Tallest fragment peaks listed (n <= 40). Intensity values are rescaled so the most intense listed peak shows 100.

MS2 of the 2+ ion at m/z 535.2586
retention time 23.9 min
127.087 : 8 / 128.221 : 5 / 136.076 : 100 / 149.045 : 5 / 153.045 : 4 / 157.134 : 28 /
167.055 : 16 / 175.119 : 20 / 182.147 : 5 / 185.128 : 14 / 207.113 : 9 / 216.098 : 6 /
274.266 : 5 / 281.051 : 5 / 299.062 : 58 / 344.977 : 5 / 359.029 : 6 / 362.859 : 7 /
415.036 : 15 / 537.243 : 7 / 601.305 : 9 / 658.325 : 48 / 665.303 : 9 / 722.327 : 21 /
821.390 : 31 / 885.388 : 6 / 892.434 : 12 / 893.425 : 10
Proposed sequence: LAYGGANTM[+15.9949]R
Est. probability: 0.99
PTMs: oxidation on M9; Monoisotopic mass: 1068.5022 Da; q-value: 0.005; Source protein: Inositol 1,4,5-trisphosphate receptor type 3 (PTSG_06996, F2UDQ9); Position in protein: 1581-1590; Precursor neutral mass: 1068.503 Da; Order not fixed by the main ion series: L1-A2, G5-A6, N7-M9
Annotated peaks:
127.087 : 8 [unassigned] / 128.221 : 5 [unassigned] / 136.076 : 100 [imm(Y)] / 149.045 : 5 [unassigned] / 153.045 : 4 [unassigned] / 157.134 : 28 [a(2)] /
167.055 : 16 [unassigned] / 175.119 : 20 [y(1)] / 182.147 : 5 [unassigned] / 185.128 : 14 [b(2)] / 207.113 : 9 [unassigned] / 216.098 : 6 [int(NT)] /
274.266 : 5 [unassigned] / 281.051 : 5 [unassigned] / 299.062 : 58 [unassigned] / 344.977 : 5 [unassigned] / 359.029 : 6 [unassigned] / 362.859 : 7 [unassigned] /
415.036 : 15 [unassigned] / 537.243 : 7 [y(4)] / 601.305 : 9 [y(6)-CH4SO] / 658.325 : 48 [y(7)-CH4SO] / 665.303 : 9 [y(6)] / 722.327 : 21 [y(7)] /
821.390 : 31 [y(8)-CH4SO] / 885.388 : 6 [y(8)] / 892.434 : 12 [unassigned] / 893.425 : 10 [unassigned]

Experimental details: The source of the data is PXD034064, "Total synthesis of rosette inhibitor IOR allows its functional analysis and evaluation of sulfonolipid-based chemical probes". The study examines the function and protein binding partners of the bacterial sulfonolipid IOR-1A, an inhibitor of rosette formation in the choanoflagellate Salpingoeca rosetta. Synthetic photoaffinity IOR probes were applied to live cells or lysates of S. rosetta and of the bacteria Algoriphagus machipongonensis and Echinicola pacifica. After UV crosslinking, probe-bound proteins were enriched and identified by chemical proteomics. Digestion was done with trypsin.